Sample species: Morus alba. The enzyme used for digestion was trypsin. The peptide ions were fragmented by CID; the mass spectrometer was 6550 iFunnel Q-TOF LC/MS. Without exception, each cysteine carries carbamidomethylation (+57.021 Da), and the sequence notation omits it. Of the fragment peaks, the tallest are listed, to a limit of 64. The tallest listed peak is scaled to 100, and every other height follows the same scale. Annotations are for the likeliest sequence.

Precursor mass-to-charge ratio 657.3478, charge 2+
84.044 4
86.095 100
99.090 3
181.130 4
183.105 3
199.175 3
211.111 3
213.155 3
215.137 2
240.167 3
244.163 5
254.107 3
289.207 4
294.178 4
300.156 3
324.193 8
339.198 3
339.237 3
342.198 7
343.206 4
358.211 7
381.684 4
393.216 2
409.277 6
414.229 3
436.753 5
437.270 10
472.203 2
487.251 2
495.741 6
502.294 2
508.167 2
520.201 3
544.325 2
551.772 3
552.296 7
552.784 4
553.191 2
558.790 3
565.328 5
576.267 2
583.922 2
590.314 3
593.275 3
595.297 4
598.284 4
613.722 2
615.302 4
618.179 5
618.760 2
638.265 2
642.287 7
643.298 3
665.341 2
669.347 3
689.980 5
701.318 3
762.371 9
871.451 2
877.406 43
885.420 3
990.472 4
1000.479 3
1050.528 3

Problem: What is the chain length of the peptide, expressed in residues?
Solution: Peptide length = 11 residues.

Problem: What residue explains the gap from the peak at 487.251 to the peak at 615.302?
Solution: Between the peaks lies a gap of 128.051, matching glutamine (Q), for which the residue mass is 128.059.

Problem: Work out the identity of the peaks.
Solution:
- 244.16: y2 +PK
- 358.21: y3 +N
- 487.25: y4 +E
- 615.30: y5 +Q
- 762.37: y6 +F
- 381.68: y6++
- 877.41: y7 +D
- 990.47: y8 +I
- 495.74: y8++
- 211.11: b2 +(pyro)-QV
- 324.19: b3 +L
- 437.27: b4 +I
- 552.30: b5 +D
- 598.28: y5-NH3
- 84.04: a1
- 409.28: a4
- 342.20: LID internal
- 520.20: DFQE internal
- 86.10: Imm-L/I

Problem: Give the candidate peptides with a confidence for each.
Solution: (pyro)-QVLIDFQENPK
Confidence in the match: 90%
Could also be: none in contention